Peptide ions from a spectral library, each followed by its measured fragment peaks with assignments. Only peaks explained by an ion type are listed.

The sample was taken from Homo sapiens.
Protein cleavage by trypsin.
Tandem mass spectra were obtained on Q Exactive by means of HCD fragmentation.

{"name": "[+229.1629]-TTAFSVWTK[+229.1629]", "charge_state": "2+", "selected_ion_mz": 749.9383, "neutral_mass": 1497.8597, "mass_to_charge": [120.081,159.092,230.170,303.223,331.218,376.276,432.266,475.308,477.324,503.303,650.372,663.404,737.403,762.475,808.478,818.463,836.473,996.574,1168.661], "relInt": [15,6,100,6,13,49,14,6,21,18,16,24,28,7,6,9,14,9,6], "annotation": ["imm F","imm W","cleaved tag","a1","b1","y1","b2","a3","y2","b3","b4","y3","b5","y4","a6","b6-H2O","b6","y6","y8"]}
Confidence: confident, 99%

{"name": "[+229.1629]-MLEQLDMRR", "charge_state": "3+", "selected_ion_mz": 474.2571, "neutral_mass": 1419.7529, "mass_to_charge": [175.119,223.121,230.170,231.634,288.149,314.193,333.216,361.210,409.719,445.234,446.299,462.259,560.260,575.345,603.337,673.346,703.400,731.396,801.403,930.448,959.508], "relInt": [61,7,65,100,6,10,21,50,6,25,9,10,19,12,48,10,7,22,7,6,14], "annotation": ["y1","y3-NH3^2","cleaved tag","y3^2","internal-MR","y2-NH3","a1","b1","y6^2","y3-NH3","a2","y3","y4-NH3","a3","b3","y5-NH3","a4","b4","y6-NH3","y7-NH3","b6"]}
Confidence: confident, 99%